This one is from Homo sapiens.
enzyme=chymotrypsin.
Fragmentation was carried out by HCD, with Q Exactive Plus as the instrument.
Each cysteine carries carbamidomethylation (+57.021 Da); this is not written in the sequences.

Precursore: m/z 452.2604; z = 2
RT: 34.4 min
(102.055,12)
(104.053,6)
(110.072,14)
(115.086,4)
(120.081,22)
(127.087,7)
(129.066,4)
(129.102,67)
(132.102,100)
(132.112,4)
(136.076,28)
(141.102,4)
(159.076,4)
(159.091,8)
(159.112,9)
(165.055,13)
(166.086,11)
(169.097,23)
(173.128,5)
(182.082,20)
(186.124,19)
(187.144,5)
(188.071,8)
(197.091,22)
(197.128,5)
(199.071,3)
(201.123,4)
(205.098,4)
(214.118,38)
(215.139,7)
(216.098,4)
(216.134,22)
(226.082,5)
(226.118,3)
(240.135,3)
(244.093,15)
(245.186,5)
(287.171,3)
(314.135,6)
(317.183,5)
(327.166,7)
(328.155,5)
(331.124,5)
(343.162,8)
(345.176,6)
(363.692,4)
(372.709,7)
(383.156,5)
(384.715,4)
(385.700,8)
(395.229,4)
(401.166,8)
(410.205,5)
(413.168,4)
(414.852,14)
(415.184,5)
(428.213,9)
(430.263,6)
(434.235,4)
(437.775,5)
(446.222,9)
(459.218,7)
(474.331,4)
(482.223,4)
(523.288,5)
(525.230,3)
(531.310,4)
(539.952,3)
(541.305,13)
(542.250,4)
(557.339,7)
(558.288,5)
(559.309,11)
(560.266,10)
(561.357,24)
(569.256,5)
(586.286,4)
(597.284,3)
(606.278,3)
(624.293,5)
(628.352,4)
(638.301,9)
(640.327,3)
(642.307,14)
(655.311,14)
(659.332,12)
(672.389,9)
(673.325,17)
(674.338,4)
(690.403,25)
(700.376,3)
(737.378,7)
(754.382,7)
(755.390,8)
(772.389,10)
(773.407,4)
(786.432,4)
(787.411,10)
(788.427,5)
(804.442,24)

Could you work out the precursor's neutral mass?
902.506 Da, from (m/z − 1.00728) × 2.

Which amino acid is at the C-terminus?
L/I, leucine or isoleucine.

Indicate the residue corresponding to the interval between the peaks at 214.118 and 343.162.
The separation is 129.044, consistent with glutamate (E) at residue mass 129.043.

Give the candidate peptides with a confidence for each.
VNESKTIL
Match probability: 99%

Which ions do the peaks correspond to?
102.06 = immonium E; 132.10 = y1; 186.12 = a2; 197.09 = b2-NH3; 214.12 = b2; 245.19 = y2; 317.18 = int(SKT); 327.17 = int(ESK-H2O); 331.12 = int(NES); 343.16 = b3; 345.18 = int(ESK); 413.17 = b4-NH3; 430.26 = int(SKTI); 446.22 = int(ESKT); 459.22 = int(NESK); 474.33 = y4; 558.29 = b5; 561.36 = y5; 642.31 = b6-NH3; 659.33 = b6; 672.39 = y6-H2O; 690.40 = y6; 755.39 = b7-NH3; 786.43 = y7-H2O; 787.41 = y7-NH3; 804.44 = y7

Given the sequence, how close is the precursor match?
The calculated value is m/z 452.2609, and the resulting error is -1.2 ppm.

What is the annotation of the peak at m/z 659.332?
It is b6 at m/z 659.332: the first 6 residues (VNESKT), charge 1+.

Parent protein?
Serine/threonine-protein kinase PRP4 homolog (PRP4K, Q13523), residues 823 to 830.

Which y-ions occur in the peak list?
y1, y2, y4, y5, y6 and y7.